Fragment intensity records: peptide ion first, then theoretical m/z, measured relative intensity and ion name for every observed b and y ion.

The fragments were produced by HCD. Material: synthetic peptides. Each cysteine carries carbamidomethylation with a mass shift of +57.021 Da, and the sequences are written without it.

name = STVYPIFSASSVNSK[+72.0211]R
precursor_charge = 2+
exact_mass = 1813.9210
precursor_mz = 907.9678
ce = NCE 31
175.119	41 y1
189.087	17 b2
288.155	49 b3
375.235	3 y2
451.219	17 b4
460.743	4 y8^2
462.267	8 y3
576.310	24 y4
661.356	5 b6
675.378	10 y5
682.862	25 y12^2
762.410	13 y6
764.394	19 y13^2
849.442	40 y7
895.456	7 b8
920.480	32 y8
966.493	2 b9
1007.512	59 y9
1154.580	67 y10
1267.664	5 y11
1364.717	100 y12
1527.780	13 y13
1640.817	1 b15
$$$$

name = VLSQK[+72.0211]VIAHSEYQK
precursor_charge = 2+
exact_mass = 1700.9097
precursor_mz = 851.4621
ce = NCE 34
147.113	37 y1
213.160	54 b2
275.171	23 y2
300.192	30 b3
428.250	21 b4
438.235	31 y3
567.277	13 y4
628.366	27 b5
654.309	44 y5
745.386	53 y12^2
791.368	68 y6
862.405	100 y7
975.489	96 y8
1074.558	89 y9
1264.690	16 b11
1274.674	31 y10
1489.765	37 y12
$$$$

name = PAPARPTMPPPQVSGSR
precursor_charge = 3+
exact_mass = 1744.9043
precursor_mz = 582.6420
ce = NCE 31
169.097	35 b2
175.119	16 y1
266.150	7 b3
319.172	4 y3
346.198	4 b7^2
365.696	4 y7^2
406.204	9 y4
411.718	6 b8^2
414.222	28 y8^2
460.245	14 b9^2
462.749	20 y9^2
493.288	1 b5
505.273	14 y5
508.771	2 b10^2
528.269	1 y10^2
590.341	1 b6
621.327	2 b12^2
627.319	2 y12^2
691.389	2 b7
705.370	3 y13^2
730.384	27 y7
789.414	100 y15^2
822.429	26 b8
824.933	11 y16^2
827.437	23 y8
919.482	1 b9
924.490	10 y9
1253.631	2 y12
$$$$

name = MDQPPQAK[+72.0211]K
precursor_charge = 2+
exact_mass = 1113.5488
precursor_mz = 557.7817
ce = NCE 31
147.113	23 y1
247.075	27 b2
322.192	12 y5^2
347.229	8 y2
370.719	21 y6^2
375.133	16 b3
418.266	8 y3
434.748	1 y7^2
472.186	1 b4
492.261	1 y8^2
546.325	3 y4
569.239	1 b5
643.377	36 y5
697.297	1 b6
740.430	100 y6
768.334	1 b7
868.489	3 y7
968.451	1 b8
983.516	8 y8
$$$$

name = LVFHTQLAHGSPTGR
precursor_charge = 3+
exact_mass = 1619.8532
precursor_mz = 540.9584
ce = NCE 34
175.119	30 y1
213.160	45 b2
232.140	12 y2
356.180	32 y7^2
430.241	36 y4
497.287	14 b4
517.273	24 y5
562.794	77 y11^2
574.294	100 y6
598.335	8 b5
631.323	46 y12^2
704.858	43 y13^2
711.353	57 y7
726.393	13 b6
782.390	38 y8
839.477	8 b7
895.474	29 y9
910.515	12 b8
1023.533	24 y10
1124.581	27 y11
$$$$